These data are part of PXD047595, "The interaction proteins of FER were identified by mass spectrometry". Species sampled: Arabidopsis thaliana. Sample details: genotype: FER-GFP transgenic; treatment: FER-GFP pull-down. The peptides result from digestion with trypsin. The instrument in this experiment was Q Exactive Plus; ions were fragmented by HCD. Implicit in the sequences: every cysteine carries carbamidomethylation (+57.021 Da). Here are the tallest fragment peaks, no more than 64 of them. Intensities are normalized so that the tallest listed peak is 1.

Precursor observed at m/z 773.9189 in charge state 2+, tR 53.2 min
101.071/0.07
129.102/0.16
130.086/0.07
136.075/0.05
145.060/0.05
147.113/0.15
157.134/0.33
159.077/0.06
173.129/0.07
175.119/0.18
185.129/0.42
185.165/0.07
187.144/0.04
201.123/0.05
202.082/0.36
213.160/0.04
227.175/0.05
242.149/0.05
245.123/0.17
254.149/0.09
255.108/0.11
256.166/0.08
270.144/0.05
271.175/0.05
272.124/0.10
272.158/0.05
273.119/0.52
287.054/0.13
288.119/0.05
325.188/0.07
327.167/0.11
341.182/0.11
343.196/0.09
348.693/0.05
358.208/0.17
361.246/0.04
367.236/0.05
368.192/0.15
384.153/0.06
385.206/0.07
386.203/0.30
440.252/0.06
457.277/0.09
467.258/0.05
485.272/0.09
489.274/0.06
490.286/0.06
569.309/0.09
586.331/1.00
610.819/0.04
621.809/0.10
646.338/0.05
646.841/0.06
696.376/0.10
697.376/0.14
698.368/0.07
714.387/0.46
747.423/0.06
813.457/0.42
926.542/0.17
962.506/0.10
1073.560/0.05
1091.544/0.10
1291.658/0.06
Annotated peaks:
101.071,Q immonium
129.102,y1-H2O+
130.086,y1-NH3+
147.113,y1+
157.134,a2+
185.129,b2+
254.149,internal-LAS-H2O
256.166,b3+
272.158,internal-LAS
325.188,b4-H2O+
343.196,b4+
361.246,y3+
368.192,internal-QKE-H2O
386.203,internal-QKE
490.286,y4+
646.338,y11++
646.841,y11++ isotope
747.423,y6+
962.506,y8+
1073.560,y9-H2O+
1091.544,y9+
1291.658,y11+
Proposed sequence: ALASLESQKEETIK
Assignment confidence: 0.99
Modifications: none | Monoisotopic mass: 1545.8250 Da | Share of listed intensity explained: 31% | Bonds covered: 9 of 13 | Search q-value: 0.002 | Measured neutral mass: 1545.823 Da